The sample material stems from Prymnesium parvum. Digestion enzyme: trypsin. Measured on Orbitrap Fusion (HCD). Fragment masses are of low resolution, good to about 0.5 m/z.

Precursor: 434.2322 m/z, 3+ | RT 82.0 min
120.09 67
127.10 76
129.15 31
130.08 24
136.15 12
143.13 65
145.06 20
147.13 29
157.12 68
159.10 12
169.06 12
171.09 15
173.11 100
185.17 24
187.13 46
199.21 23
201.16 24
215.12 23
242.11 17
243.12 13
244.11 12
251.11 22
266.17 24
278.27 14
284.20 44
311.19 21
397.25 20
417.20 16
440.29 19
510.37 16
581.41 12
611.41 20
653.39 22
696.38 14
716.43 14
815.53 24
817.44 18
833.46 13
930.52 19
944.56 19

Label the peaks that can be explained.
147.13 is y1 +K | 284.20 is y2 +H | 397.25 is y3 +L | 199.21 is y3^2 | 510.37 is y4 +L | 611.41 is y5 +T | 815.53 is y7 +GF | 944.56 is y8 +E | 173.11 is b2 +GD | 129.15 is y1-18 | 266.17 is y2-18 | 145.06 is a2 | 120.09 is imm F

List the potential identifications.
GDAIEGFTLLHK
Chance of being right: 99%